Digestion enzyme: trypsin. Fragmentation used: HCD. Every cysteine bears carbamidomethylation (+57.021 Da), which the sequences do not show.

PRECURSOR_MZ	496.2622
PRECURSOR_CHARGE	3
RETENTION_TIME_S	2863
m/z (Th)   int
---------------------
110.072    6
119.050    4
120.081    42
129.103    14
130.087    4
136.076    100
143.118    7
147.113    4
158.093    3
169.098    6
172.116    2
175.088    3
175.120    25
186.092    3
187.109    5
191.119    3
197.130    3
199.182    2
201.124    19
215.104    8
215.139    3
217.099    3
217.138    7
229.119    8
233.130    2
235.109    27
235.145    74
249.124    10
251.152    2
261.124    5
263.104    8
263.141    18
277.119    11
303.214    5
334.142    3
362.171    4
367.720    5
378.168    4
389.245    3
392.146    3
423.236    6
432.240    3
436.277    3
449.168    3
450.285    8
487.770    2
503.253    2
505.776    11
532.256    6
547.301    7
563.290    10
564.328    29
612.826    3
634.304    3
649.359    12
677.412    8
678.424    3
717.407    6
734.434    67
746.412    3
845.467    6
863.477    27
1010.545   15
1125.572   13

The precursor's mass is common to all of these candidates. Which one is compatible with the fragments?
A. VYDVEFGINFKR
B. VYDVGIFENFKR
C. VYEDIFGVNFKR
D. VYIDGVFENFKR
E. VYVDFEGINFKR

It is E, VYVDFEGINFKR.

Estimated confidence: 99%
Explained peaks: 136.076: imm(Y), 235.145: a2, 734.434: y6, 120.081: imm(F), 564.328: y4, 235.109: internal-DF-CO, 863.477: y7, 175.120: y1, 263.141: b2, 1010.545: y8, 1125.572: y9, 277.119: internal-FE, 505.776: y8++, 249.124: internal-FE-CO, 563.290: y9++, 215.104: internal-VD, 263.104: internal-DF, 450.285: y3, 677.412: y5, 547.301: y4-NH3, 717.407: y6-NH3, 423.236: y7-H2O++, 845.467: y7-H2O, 367.720: y6++, 303.214: y2, 187.109: internal-VD-CO, 378.168: internal-YVD, 362.171: internal-VDF, 334.142: internal-FEG, 432.240: y7++, 392.146: internal-DFE, 449.168: internal-DFEG, 612.826: y10++, 158.093: y1-NH3